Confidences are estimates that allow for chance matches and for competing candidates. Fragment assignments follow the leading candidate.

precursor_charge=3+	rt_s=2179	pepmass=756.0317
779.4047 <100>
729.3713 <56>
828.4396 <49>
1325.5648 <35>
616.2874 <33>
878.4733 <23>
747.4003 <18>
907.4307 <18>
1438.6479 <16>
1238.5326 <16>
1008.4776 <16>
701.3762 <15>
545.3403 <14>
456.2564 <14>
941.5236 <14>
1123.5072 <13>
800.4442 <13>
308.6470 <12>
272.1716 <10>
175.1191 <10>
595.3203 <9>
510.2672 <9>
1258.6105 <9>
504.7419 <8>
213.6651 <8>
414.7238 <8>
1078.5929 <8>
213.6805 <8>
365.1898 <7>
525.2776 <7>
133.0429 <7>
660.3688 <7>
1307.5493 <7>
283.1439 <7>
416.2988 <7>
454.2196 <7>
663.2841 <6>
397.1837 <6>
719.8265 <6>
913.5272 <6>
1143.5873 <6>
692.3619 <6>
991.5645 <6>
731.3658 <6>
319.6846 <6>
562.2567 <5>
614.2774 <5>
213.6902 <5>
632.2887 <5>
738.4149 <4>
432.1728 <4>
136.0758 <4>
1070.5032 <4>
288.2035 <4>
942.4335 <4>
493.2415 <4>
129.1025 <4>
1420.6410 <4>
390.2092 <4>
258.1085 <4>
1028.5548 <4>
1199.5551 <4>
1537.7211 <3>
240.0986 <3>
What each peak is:
175.12 y1
288.20 y2
416.30 y3
545.34 y4
660.37 y5
747.40 y6
907.43 y7
454.22 y7^2
1008.48 y8
504.74 y8^2
1123.51 y9
562.26 y9^2
1238.53 y10
1325.56 y11
663.28 y11^2
1438.65 y12
719.83 y12^2
1537.72 y13
456.26 b4
616.29 b5
308.65 b5^2
729.37 b6
365.19 b6^2
828.44 b7
414.72 b7^2
941.52 b8
1028.55 b9
1143.59 b10
1258.61 b11
1307.55 y11-H2O
1420.64 y12-H2O
701.38 a6
800.44 a7
913.53 a8
133.04 imm(C(cam))
Sequence: REAVC[Carbamidomethyl]IVLSDDTC[Carbamidomethyl]SDEKIR - 99%
PTMs: carbamidomethylation on C5 and carbamidomethylation on C13
Elemental formula: C91H156N28O35S2
Calculated mass: 2265.0729 Da
Mass error: +0.1 ppm
Protein: Transitional endoplasmic reticulum ATPase (VCP, P55072)
Neutral mass: 2265.073 Da
Order taken from the database: R1-V4

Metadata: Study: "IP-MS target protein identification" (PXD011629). Sample details: material: SDS-PAGE gel band of immunoprecipitate; treatment: immunoprecipitation with monoclonal antibody; extract: antibody pull-down, in-gel digest. Cleaved with trypsin. Acquired with HCD fragmentation.